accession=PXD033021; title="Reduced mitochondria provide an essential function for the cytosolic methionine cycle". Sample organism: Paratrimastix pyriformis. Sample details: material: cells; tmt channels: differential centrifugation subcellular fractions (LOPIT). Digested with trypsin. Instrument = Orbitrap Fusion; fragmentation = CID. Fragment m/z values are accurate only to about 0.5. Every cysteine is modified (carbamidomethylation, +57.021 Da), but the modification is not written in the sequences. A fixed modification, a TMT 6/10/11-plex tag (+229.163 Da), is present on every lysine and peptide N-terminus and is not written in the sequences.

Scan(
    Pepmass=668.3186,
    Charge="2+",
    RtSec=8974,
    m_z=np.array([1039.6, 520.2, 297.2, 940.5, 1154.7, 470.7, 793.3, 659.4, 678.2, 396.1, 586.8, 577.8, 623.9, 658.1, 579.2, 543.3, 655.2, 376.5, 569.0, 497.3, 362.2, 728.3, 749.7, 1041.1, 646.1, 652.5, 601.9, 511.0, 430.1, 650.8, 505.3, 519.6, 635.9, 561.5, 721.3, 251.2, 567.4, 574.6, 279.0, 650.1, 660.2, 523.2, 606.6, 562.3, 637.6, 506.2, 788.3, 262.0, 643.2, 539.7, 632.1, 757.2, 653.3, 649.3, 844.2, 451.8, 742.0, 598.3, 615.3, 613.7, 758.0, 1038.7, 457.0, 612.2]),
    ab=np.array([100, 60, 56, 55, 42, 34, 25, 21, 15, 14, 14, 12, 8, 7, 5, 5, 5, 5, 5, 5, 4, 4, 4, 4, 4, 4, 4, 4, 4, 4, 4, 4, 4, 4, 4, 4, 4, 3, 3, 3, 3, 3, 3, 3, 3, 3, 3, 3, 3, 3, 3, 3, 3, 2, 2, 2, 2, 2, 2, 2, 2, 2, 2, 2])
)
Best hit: SFDVDFVDY (99%)
Modifications: only the fixed ones
Chemical formula: C60[13C]4H87N10[15N]O20
Bond coverage: 6 of 8
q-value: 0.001
Measured neutral mass: 1334.623 Da
Order not shown by the fragments: S1-D3
Marked peaks:
mz,ion
279.0,y2-H2O
297.2,y2
396.1,y3
543.3,y4
579.2,b3
658.1,y5
659.4,precursor-H2O²⁺
678.2,b4
757.2,y6
793.3,b5
940.5,b6
1039.6,b7
1154.7,b8